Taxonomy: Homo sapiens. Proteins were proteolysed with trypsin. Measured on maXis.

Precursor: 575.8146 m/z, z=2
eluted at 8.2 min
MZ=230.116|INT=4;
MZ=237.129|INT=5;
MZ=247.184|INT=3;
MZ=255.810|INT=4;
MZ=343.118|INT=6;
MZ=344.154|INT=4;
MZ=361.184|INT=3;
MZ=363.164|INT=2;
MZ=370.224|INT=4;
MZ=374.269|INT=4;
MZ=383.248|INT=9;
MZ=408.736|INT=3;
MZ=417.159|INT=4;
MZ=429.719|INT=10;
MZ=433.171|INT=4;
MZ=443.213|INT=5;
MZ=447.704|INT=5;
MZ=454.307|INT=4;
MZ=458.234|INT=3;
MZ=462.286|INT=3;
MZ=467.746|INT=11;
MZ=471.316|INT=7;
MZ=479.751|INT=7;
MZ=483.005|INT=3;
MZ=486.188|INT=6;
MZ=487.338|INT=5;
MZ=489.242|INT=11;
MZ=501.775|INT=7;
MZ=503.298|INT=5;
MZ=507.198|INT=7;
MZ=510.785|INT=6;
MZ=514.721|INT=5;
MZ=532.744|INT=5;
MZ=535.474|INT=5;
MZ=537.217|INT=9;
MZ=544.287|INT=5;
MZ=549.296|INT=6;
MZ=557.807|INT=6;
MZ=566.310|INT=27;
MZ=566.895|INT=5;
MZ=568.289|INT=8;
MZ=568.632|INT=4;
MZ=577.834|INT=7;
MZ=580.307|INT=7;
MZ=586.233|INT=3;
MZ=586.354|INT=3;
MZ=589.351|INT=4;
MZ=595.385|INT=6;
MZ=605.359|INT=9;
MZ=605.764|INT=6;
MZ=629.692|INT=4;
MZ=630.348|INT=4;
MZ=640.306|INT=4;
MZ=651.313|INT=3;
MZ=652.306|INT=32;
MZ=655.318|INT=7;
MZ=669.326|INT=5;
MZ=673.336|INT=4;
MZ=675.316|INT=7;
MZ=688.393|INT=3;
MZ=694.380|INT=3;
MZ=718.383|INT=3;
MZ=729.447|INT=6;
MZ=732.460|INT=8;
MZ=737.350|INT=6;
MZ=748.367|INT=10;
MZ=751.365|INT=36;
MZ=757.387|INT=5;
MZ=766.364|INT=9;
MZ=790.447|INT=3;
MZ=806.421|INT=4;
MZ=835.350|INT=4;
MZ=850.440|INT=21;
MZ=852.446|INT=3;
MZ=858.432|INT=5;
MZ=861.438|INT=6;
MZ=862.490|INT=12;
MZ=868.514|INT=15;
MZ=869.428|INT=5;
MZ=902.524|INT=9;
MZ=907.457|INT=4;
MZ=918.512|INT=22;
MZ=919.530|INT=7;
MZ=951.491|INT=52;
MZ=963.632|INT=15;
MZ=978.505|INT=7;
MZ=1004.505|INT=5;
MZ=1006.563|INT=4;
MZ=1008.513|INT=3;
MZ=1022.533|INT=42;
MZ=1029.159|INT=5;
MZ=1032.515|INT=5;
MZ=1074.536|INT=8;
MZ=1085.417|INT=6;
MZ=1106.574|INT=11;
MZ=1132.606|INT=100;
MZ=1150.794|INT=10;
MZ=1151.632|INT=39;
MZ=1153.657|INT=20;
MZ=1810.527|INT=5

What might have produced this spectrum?
KATVVYQGER
Confidence: 0.99
Competing matches: none

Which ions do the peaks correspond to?
y3-NH3 344.154, y3 361.184, b9-H2O^2 479.751, y4 489.242, y5 652.306, b7 790.447, y7 850.440, y8 951.491, y9 1022.533

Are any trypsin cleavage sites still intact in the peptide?
1; cleavage was missed after K1.

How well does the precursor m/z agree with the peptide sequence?
Theoretical m/z = 575.8144, thus error = +0.4 ppm.